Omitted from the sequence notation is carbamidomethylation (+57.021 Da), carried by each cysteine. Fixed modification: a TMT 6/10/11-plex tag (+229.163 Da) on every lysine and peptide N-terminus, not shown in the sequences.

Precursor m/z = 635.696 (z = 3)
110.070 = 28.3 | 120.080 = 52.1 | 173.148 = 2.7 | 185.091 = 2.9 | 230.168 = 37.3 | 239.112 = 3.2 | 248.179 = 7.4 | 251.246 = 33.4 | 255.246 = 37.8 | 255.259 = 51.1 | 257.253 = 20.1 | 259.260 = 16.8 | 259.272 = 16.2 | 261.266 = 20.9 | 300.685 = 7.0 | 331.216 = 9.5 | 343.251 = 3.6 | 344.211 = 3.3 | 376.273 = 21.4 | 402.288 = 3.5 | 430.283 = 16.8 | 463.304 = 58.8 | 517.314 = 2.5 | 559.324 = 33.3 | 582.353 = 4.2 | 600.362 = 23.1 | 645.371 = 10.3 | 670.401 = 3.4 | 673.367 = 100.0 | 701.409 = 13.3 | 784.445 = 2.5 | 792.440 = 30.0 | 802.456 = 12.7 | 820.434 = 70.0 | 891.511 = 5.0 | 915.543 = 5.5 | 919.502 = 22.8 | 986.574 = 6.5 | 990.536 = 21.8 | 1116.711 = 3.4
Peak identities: 376.27: y1, 463.30: y2, 600.36: y3, 300.69: y3(2+), 701.41: y4, 802.46: y5, 915.54: y6, 986.57: y7, 331.22: b1, 430.28: b2, 559.32: b3, 673.37: b4, 820.43: b5, 919.50: b6, 990.54: b7, 582.35: y3-H2O, 784.45: y5-H2O, 402.29: a2, 645.37: a4, 792.44: a5, 891.51: a6, 239.11: internal-TH, 110.07: immonium H, 120.08: immonium F, 230.17: cleaved tag
Proposed peptide: TVENFVALTTHSK
Confidence: confident, 99%
Elemental formula: C80[13C]8H143N19[15N]2O25 | Intensity explained: 73% | Cleavages seen: 12 of 12 | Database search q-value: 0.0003 | Source protein: Peptidyl-prolyl cis-trans isomerase (MGAL_10B044806, A0A8B6FTW5) | Protein positions: 59-71 | Species: Mytilus galloprovincialis | Measured neutral mass: 1904.066 Da | Residues whose order the peaks leave open: none

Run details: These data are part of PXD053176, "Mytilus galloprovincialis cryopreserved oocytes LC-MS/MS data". The sample was taken from Mytilus galloprovincialis. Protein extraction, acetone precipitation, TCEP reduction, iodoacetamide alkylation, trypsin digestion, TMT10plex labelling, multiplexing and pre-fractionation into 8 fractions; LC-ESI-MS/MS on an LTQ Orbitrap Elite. Recorded for this sample: material: oocytes; multiplexed conditions: seawater control, DMSO 1.5 M, ethylene glycol 1.5 M, each cryoprotectant with flash freezing or monitored slow freezing; fraction: 7. Proteolytic enzyme: trypsin. Acquired on LTQ Orbitrap Elite.